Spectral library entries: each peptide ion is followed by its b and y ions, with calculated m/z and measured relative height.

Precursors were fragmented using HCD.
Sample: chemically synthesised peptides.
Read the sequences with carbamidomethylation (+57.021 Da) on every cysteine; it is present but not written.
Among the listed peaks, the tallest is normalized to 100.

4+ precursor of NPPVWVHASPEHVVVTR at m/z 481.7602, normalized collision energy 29
175.1190	4	y(1)
212.1030	9	b(2)
276.1666	3	y(2)
287.1896	2	y(5)++
355.7190	18	y(6)++
375.2350	25	y(3)
411.2229	14	y(11)+++
444.2457	6	y(12)+++
468.7667	24	y(8)++
474.3035	73	y(4)
506.2722	28	y(13)+++
512.2827	18	y(9)++
539.2950	24	y(14)+++
547.8013	20	y(10)++
550.2913	2	b(15)+++
571.6459	100	y(15)+++
573.3719	34	y(5)
603.9968	11	y(16)+++
616.3307	42	y(11)++
665.8649	16	y(12)++
710.4308	6	y(6)
758.9046	25	y(13)++
808.4388	5	y(14)++
839.4734	2	y(7)
936.5261	10	y(8)
1023.5582	9	y(9)
1094.5953	4	y(10)

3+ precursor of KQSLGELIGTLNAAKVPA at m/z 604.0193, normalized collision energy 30
187.1077	100	y(2)
257.1608	1	b(2)
286.1761	5	y(3)
335.6978	1	y(7)++
344.1928	1	b(3)
378.7162	3	b(7)++
392.2398	1	y(8)++
414.2711	3	y(4)
435.2582	3	b(8)++
463.7689	2	b(9)++
485.3082	11	y(5)
514.2984	5	b(5)
556.3453	5	y(6)
627.8563	2	b(12)++
643.3409	11	b(6)
663.3748	10	b(13)++
670.3882	11	y(7)
698.8934	1	b(14)++
756.4250	32	b(7)
762.9409	2	b(15)++
783.4723	2	y(8)
812.4750	27	b(16)++
869.5091	13	b(8)
926.5306	5	b(9)
941.5414	3	y(10)
1027.5782	8	b(10)
1140.6624	2	b(11)
1325.7423	2	b(13)
1396.7794	5	b(14)

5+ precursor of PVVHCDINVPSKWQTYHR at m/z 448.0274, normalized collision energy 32
156.5926	3	y(2)++
175.1190	47	y(1)
197.1284	20	b(2)
217.1315	12	b(4)++
296.1969	5	b(3)
297.1469	6	b(5)++
312.1779	40	y(2)
354.6603	96	b(6)++
401.5403	23	y(9)+++
411.2024	19	b(7)++
433.2558	10	b(4)
445.7170	19	y(6)++
468.2238	62	b(8)++
475.2412	29	y(3)
509.7645	26	y(7)++
510.2722	14	y(12)+++
517.7581	3	b(9)++
553.2805	38	y(8)++
554.2803	10	b(14)+++
576.2889	40	y(4)
593.2864	21	b(5)
601.8069	100	y(9)++
642.3173	3	b(16)+++
651.3411	6	y(10)++
704.3475	45	y(5)
708.3134	50	b(6)
821.3975	33	b(7)
890.4268	66	y(6)
935.4404	15	b(8)
1018.5217	8	y(7)
1034.5088	2	b(9)
1105.5537	10	y(8)

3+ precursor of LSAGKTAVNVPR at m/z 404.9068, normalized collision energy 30
175.1190	8	y(1)
186.1237	53	y(3)++
201.1234	18	b(2)
272.1717	32	y(2)
371.2401	11	y(3)
442.7693	17	y(8)++
457.2769	3	b(5)
471.2800	21	y(9)++
485.2831	47	y(4)
506.7986	27	y(10)++
550.3146	59	y(11)++
584.3515	28	y(5)
629.3617	5	b(7)
655.3886	49	y(6)
756.4363	100	y(7)
884.5312	4	y(8)
941.5527	9	y(9)

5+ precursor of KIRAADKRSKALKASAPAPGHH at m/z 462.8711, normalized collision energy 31
156.0768	39	y(1)
224.1086	51	y(4)++
293.1357	11	y(2)
308.1535	10	y(6)++
328.1979	4	b(6)++
350.1571	15	y(3)
409.2544	2	b(11)+++
447.2099	100	y(4)
489.6475	4	b(13)+++
513.3265	9	b(14)+++
518.2470	10	y(5)
542.3372	5	b(15)+++
566.0162	67	b(16)+++
577.8594	1	b(10)++
598.3671	4	b(17)+++
613.3780	5	b(11)++
615.2997	8	y(6)
622.0461	11	b(18)+++
638.3536	14	y(19)+++
655.3886	62	b(6)
669.9200	4	b(12)++
733.9675	4	b(13)++
769.4861	5	b(14)++
813.0021	1	b(15)++
848.5207	3	b(16)++

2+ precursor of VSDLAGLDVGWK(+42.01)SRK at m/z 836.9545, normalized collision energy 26
147.1128	6	y(1)
187.1077	4	b(2)
302.1347	48	b(3)
303.2139	3	y(2)
390.2459	14	y(3)
415.2187	12	b(4)
486.2558	30	b(5)
543.2773	6	b(6)
560.3515	17	y(4)
594.3302	33	y(10)++
629.8488	29	y(11)++
656.3614	14	b(7)
686.3908	61	y(12)++
743.9042	27	y(13)++
746.4308	12	y(5)
763.9017	4	b(14)++
771.3883	27	b(8)
787.4203	30	y(14)++
803.4523	72	y(6)
870.4567	7	b(9)
902.5207	72	y(7)
1017.5476	74	y(8)
1130.6317	24	y(9)
1187.6531	100	y(10)
1258.6903	52	y(11)
1371.7743	6	y(12)

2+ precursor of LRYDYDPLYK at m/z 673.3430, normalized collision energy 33
147.1128	15	y(1)
270.1924	2	b(2)
310.1761	36	y(2)
413.6901	6	b(6)++
423.2602	4	y(3)
462.2165	4	b(7)++
520.3130	29	y(4)
548.2827	14	b(4)
711.3461	4	b(5)
798.4033	1	y(6)
826.3730	100	b(6)
923.4258	7	b(7)
1036.5098	20	b(8)
1076.4935	1	y(8)
1199.5731	4	b(9)

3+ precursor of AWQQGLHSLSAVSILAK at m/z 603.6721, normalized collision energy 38
147.1128	66	y(1)
218.1499	97	y(2)
258.1237	100	b(2)
331.2340	70	y(3)
386.1823	7	b(3)
444.3181	15	y(4)
511.2643	6	b(9)++
531.3501	38	y(5)
563.3350	20	y(11)++
630.4185	15	y(6)
683.3491	2	b(13)++
701.4556	12	y(7)
712.4170	2	y(14)++
788.4876	37	y(8)
796.4332	2	b(15)++
901.5717	17	y(9)
988.6037	37	y(10)
1021.5214	7	b(9)
1108.5535	8	b(10)
1125.6626	15	y(11)
1295.7682	2	y(13)

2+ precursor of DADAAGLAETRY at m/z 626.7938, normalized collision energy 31
182.0812	7	y(1)
187.0713	44	b(2)
302.0983	78	b(3)
338.1823	4	y(2)
373.1354	37	b(4)
405.2112	1	y(7)++
439.2299	25	y(3)
444.1725	11	b(5)
476.2484	3	y(9)++
501.1940	10	b(6)
568.2725	21	y(4)
569.2804	5	y(11)++
614.2780	4	b(7)
639.3097	57	y(5)
752.3937	18	y(6)
809.4152	100	y(7)
880.4523	52	y(8)
951.4894	16	y(9)
1066.5164	10	y(10)
1071.5065	2	b(11)

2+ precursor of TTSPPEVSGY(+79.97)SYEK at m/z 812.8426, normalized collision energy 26
203.1026	1	b(2)
619.7525	5	y(10)++
668.2789	100	y(11)++
711.7949	23	y(12)++
826.3019	3	y(6)
913.3339	9	y(7)
1012.4023	3	y(8)
1141.4449	1	y(9)
1238.4977	10	y(10)
1335.5504	5	y(11)
1422.5825	2	y(12)